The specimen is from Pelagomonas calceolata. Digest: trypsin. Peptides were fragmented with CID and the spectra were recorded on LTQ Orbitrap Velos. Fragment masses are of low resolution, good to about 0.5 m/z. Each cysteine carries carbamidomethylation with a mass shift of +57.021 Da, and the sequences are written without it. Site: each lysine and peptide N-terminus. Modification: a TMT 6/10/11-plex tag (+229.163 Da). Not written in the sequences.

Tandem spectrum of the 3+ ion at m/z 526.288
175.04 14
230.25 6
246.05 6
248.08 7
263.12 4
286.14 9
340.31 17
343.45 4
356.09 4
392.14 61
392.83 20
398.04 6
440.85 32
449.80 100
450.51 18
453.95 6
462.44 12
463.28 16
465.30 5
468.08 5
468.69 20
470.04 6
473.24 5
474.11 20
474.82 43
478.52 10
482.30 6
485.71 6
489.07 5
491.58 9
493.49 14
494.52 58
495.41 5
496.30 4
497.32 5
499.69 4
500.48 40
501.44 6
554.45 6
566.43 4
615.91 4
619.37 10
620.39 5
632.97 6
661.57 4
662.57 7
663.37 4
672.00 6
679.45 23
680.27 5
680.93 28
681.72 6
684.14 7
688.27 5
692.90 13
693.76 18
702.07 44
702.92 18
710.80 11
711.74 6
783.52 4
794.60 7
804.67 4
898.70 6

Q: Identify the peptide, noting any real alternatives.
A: GGARPDDGPPPRR - near certain, 98%

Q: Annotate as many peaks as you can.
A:
175.04 y1+
286.14 b4++
340.31 y6++
392.14 b6++
440.85 b7-H2O++
449.80 b7++
478.52 b8++
679.45 y6+
680.27 y6+ isotope
692.90 b12-H2O++
702.07 b12++
783.52 b6+
794.60 y7+

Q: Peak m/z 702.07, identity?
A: m/z 702.07 represents b12++, namely the first 12 residues (GGARPDDGPPPR), charge 2+.

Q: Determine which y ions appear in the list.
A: y1, y6 and y7.